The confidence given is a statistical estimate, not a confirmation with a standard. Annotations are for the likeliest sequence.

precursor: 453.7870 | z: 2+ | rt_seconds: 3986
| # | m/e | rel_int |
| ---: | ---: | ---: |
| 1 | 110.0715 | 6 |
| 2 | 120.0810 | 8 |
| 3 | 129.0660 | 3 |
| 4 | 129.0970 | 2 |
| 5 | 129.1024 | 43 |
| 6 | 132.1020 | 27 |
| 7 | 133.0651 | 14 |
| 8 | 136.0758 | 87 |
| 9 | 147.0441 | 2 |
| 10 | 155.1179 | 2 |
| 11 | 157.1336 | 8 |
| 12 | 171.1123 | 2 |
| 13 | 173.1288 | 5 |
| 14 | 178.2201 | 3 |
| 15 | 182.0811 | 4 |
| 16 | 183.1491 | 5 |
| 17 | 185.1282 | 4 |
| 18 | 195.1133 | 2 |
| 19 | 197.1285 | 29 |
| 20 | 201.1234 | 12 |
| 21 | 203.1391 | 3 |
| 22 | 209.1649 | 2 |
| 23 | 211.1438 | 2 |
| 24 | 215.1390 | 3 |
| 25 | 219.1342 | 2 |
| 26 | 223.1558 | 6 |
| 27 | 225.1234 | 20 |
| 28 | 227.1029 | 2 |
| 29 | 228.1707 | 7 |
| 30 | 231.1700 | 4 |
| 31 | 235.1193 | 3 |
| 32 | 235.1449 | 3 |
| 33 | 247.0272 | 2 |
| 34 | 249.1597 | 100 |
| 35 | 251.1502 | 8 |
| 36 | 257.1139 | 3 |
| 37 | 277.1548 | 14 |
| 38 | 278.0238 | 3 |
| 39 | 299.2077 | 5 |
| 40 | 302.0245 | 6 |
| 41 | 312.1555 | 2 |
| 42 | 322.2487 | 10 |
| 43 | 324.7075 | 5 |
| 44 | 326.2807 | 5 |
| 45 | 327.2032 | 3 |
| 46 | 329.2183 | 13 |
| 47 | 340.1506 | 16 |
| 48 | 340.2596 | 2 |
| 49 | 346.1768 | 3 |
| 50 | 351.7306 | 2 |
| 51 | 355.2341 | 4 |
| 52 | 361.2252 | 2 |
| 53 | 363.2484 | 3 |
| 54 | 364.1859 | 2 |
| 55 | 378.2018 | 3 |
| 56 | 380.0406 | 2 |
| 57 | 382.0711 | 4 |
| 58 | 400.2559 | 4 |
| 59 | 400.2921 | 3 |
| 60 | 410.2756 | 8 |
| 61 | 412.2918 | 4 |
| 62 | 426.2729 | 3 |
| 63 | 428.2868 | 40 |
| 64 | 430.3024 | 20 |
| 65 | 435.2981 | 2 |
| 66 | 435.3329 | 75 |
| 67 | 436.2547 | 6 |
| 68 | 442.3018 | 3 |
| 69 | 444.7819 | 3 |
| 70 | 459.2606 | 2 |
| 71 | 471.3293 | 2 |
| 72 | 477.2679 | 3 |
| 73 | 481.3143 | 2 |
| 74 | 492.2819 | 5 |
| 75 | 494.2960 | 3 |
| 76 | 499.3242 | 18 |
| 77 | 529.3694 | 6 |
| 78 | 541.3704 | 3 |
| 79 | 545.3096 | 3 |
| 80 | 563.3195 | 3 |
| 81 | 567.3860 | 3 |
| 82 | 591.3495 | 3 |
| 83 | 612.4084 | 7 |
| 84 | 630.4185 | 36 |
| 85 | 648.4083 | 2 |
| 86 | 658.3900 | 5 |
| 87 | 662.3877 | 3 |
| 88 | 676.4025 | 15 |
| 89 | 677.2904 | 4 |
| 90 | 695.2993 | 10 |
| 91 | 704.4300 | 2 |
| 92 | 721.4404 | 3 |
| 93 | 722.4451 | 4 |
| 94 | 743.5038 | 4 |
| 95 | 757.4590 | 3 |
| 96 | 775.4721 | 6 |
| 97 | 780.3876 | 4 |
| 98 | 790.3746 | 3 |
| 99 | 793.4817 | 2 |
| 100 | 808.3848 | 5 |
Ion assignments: 132.1020 is y1 +L, 203.1391 is y2 +A, 430.3024 is y4 +KV, 529.3694 is y5 +V, 630.4185 is y6 +T, 743.5038 is y7 +I, 277.1548 is b2 +YI, 378.2018 is b3 +T, 477.2679 is b4 +V, 704.4300 is b6 +KV, 775.4721 is b7 +A, 185.1282 is y2-H2O, 412.2918 is y4-H2O, 612.4084 is y6-H2O, 363.2484 is y7-H2O^2+, 459.2606 is b4-H2O, 757.4590 is b7-H2O, 249.1597 is a2, 444.7819 is precursor-H2O^2+, 299.2077 is internal KVA, 329.2183 is internal TVK, 428.2868 is internal TVKV, 442.3018 is internal ITVK, 136.0758 is imm Y
Putative peptide: YITVKVAL (prob. 99%)
Elemental formula: C44H75N9O11
Theoretical neutral mass: 905.5586 Da
Precursor mass error: +0.9 ppm
Share of listed intensity explained: 44%
Backbone bonds with an ion: 6 of 7
Protein: M-phase phosphoprotein 8 (MPHOSPH8, Q99549)
Position in protein: 579-586
Species: Homo sapiens
Residues whose order the peaks leave open: K5-V6

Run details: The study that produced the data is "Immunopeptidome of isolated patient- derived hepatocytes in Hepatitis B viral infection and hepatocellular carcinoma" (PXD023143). The sample originates from Homo sapiens. Experimental condition: extract: HLA-I bound peptides (immunoprecipitation). Data were acquired on peptides that had not been treated with a protease. Spectra from Orbitrap Fusion Lumos, fragmentation method HCD.